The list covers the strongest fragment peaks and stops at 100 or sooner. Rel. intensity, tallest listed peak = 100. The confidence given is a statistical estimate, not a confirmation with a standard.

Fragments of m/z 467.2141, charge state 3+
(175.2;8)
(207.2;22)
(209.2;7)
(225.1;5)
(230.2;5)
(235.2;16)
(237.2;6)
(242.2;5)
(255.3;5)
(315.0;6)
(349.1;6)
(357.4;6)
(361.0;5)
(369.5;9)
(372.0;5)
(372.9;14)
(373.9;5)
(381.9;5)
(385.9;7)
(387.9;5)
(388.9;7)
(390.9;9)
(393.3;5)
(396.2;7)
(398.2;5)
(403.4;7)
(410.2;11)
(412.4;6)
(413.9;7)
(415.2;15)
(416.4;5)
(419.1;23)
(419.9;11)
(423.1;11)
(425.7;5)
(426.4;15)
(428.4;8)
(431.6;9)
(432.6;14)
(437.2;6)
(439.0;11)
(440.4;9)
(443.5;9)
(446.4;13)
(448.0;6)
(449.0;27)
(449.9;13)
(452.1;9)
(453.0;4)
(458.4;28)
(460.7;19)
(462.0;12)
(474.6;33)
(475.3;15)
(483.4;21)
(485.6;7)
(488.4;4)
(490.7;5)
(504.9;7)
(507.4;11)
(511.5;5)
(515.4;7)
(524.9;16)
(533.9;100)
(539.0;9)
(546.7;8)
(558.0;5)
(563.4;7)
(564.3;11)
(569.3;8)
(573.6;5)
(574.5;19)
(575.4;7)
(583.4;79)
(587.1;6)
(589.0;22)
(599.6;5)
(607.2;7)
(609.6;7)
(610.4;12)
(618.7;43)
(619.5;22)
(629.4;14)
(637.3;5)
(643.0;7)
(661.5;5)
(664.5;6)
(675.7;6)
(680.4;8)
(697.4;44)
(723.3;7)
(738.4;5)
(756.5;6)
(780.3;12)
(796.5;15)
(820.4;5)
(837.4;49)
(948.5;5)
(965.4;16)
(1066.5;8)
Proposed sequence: YAVTQGGC[Carbamidomethyl]HNHR (very high)
Modifications: carbamidomethylation on C8; Elemental formula: C57H86N22O18S; Calculated mass: 1398.6211 Da; Precursor mass error: -0.5 ppm; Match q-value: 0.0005; Precursor neutral mass: 1398.620 Da; Stretches of unproven order: Q5-G6, G7-H9, N10-H11
What each peak is: 175.2 [y1], 426.4 [y3], 780.3 [y6], 390.9 [y6 2+], 965.4 [y8], 483.4 [y8 2+], 1066.5 [y9], 533.9 [y9 2+], 583.4 [y10 2+], 618.7 [y11 2+], 235.2 [b2], 524.9 [y9-H2O 2+], 574.5 [y10-H2O 2+], 207.2 [a2], 410.2 [b8-H2O 2+ or y7-H2O 2+], 419.1 [y7 2+ or b8 2+], 837.4 [y7 or b8]

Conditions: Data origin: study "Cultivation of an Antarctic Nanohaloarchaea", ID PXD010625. Sample details: run type: fraction series; organism: Candidatus Nanohaloarchaeum antarcticus with Halorubrum lacusprofundi (enrichment co-culture); material: cells (whole cell protein extract); extract: SDS-PAGE gel slice, in-gel trypsin digest; fraction: gel slice below 52 kDa. Cleaved with trypsin. MS used: Orbitrap Fusion Lumos. Fragment tolerance: 0.5 m/z.